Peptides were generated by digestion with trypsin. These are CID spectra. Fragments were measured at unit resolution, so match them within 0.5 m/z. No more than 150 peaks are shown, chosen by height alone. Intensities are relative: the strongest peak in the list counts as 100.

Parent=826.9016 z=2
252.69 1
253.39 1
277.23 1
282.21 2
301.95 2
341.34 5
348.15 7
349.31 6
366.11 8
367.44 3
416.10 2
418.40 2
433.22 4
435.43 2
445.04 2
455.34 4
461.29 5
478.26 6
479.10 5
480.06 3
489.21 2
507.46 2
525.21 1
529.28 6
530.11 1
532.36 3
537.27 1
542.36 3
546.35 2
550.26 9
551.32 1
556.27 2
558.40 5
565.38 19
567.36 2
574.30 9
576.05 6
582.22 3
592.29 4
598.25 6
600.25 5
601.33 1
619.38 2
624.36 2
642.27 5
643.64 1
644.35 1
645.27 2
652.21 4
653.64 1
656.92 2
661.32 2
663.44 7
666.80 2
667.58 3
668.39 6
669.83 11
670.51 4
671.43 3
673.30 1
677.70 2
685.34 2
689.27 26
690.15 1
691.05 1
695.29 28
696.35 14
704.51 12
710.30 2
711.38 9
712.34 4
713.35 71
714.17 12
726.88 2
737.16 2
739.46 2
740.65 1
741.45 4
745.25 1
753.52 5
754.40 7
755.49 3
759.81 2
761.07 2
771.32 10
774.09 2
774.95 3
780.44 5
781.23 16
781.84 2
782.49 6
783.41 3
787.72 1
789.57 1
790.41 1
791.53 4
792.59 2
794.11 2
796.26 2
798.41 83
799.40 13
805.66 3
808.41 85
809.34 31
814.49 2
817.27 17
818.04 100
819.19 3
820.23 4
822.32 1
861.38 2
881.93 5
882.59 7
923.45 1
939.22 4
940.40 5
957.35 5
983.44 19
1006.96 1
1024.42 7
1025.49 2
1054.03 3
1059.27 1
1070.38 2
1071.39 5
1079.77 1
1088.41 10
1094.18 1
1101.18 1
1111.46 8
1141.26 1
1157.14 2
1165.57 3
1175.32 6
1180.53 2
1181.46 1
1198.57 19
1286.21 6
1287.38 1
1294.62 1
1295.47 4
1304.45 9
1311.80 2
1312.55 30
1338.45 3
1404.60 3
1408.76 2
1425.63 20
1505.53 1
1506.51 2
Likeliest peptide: NIINSQTWMSETTK (very strong, 99%)
Theoretical neutral mass: 1651.7876 Da
Matched intensity: 37%
Cleavages seen: 11 of 13
Organism: Butyrivibrio fibrisolvens
Precursor neutral mass: 1651.789 Da
Residues whose order the peaks leave open: N1-I2
Annotation: 818.04 -> precursor-H2O++, 713.35 -> y12++, 1312.55 -> y11, 1425.63 -> y12, 983.44 -> y8, 565.38 -> y5, 1198.57 -> y10, 704.51 -> y12-H2O++, 771.32 -> b7, 1088.41 -> b9, 1304.45 -> b11, 1111.46 -> y9, 754.40 -> b7-NH3, 478.26 -> y4, 341.34 -> b3, 642.27 -> a6, 1071.39 -> b9-NH3, 940.40 -> b8-NH3, 957.35 -> b8, 461.29 -> y4-NH3, 652.21 -> b6-H2O, 670.51 -> b6, 1295.47 -> y11-NH3, 455.34 -> b4, 542.36 -> b5, 755.49 -> b7-NH3 isotope, 1506.51 -> b13